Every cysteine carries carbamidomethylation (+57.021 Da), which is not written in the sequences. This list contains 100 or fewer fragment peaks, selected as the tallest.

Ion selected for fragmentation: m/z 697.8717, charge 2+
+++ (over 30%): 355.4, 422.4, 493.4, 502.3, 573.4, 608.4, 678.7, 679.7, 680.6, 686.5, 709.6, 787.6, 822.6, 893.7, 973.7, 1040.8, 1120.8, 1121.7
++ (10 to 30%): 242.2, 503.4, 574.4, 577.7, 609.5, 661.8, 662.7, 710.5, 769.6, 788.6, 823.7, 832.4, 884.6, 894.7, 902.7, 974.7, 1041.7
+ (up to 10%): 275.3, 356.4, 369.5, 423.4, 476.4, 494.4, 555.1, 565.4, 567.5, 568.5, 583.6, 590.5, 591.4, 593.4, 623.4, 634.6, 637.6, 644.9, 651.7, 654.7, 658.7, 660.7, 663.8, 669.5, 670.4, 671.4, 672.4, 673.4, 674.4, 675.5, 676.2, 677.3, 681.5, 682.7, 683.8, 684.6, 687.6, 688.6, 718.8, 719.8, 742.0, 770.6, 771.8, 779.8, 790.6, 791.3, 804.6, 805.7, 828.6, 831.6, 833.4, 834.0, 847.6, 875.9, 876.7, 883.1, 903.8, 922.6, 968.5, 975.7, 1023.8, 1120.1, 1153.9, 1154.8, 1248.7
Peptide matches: {"[Formyl]-GGVLFAITDAFQK": "90%"}
Mods: formylation on the N-terminus; Molecular formula: C65H99N15O19; Monoisotopic mass: 1393.7242 Da; Explained intensity: 75%; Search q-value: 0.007; Stretches of unproven order: G1-V3
Labelled peaks: 242.2 (b3), 275.3 (y2), 355.4 (b4), 356.4 (b4 iso1), 422.4 (y3), 423.4 (y3 iso1), 476.4 (y4-NH3), 493.4 (y4), 494.4 (y4 iso1), 502.3 (b5), 503.4 (b5 iso1), 573.4 (b6), 574.4 (b6 iso1), 577.7 (y10²⁺), 590.5 (y5-H2O), 591.4 (y5-NH3), 608.4 (y5), 609.5 (y5 iso1), 686.5 (b7), 687.6 (b7 iso1), 709.6 (y6), 710.5 (y6 iso1), 769.6 (b8-H2O), 770.6 (b8-H2O iso1), 787.6 (b8), 788.6 (b8 iso1), 804.6 (y7-H2O), 822.6 (y7), 823.7 (y7 iso1), 876.7 (y8-NH3), 884.6 (b9-H2O), 893.7 (y8), 894.7 (y8 iso1), 902.7 (b9), 903.8 (b9 iso1), 973.7 (b10), 974.7 (b10 iso1), 1023.8 (y9-NH3), 1040.8 (y9), 1041.7 (y9 iso1), 1120.8 (b11), 1121.7 (b11 iso1), 1248.7 (b12)

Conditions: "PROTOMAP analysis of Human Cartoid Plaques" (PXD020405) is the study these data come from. Derived from Homo sapiens. Sample details: material: carotid atherosclerotic plaque tissue; clinical group: carotid atherosclerosis; method: SDS-PAGE in-gel tryptic digest, label-free LC-MS/MS; fraction: gel band 1. Peptides were generated by digestion with trypsin. Precursor fragmentation: CID. The fragment scans are low resolution (about ±0.5 m/z).